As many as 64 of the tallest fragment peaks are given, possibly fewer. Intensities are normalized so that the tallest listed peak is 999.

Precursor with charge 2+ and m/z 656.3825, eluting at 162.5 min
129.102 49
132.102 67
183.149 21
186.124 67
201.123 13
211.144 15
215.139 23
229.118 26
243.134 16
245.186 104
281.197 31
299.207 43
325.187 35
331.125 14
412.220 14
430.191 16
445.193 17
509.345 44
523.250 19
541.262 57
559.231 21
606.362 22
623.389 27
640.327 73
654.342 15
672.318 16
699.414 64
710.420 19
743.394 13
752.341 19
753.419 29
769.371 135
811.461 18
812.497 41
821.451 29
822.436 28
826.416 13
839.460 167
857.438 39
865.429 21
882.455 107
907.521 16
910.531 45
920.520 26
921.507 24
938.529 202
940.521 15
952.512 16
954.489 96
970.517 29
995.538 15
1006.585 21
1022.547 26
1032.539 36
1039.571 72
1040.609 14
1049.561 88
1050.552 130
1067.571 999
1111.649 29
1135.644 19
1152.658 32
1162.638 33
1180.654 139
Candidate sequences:
#1 GKLPINSEVEIL (0.99)
Chemical formula: C59H102N14O19; Monoisotopic mass: 1310.7446 Da; Matched intensity: 75%; Cleavages seen: 9 of 11; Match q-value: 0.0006; Precursor neutral mass: 1310.750 Da; Order not fixed by the main ion series: G1-K2, P4-I5
Fragment matches: 132.102 y1; 183.149 int. LP-CO; 186.124 b2; 201.123 int. EV-CO; 211.144 int. LP; 215.139 int. EI-CO; 229.118 int. EV; 243.134 int. EI; 245.186 y2; 281.197 b3-H2O; 299.207 b3; 325.187 int. PIN; 331.125 int. NSE; 412.220 int. PINS; 430.191 int. NSEV; 445.193 int. SEVE; 509.345 b5; 541.262 int. PINSE; 606.362 b6-NH3; 623.389 b6; 640.327 int. PINSEV; 710.420 b7; 811.461 a8; 821.451 b8-H2O; 822.436 b8-NH3; 839.460 b8; 910.531 a9; 920.520 b9-H2O; 921.507 b9-NH3; 938.529 b9; 995.538 y9-H2O; 1039.571 a10; 1049.561 b10-H2O; 1050.552 b10-NH3; 1067.571 b10; 1152.658 a11; 1162.638 b11-H2O; 1180.654 b11

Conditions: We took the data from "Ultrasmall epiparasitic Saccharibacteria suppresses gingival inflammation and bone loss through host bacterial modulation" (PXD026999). The specimen is from Schaalia odontolytica. The study asks how association with the ultrasmall epibiont Saccharibacteria (TM7) changes its host bacterium Schaalia odontolytica XH001 and its ability to induce periodontal inflammation. Cell wall proteomes of XH001 cultures with and without the TM7 epibiont (5 biological replicates each) were compared by nanoLC-MS/MS. The sample: material: cell wall; medium: brain heart infusion (BHI) broth; time: 24 h growth; extract: mutanolysin-released cell wall proteins. For digestion, trypsin was used. Analysis was carried out on Orbitrap Fusion.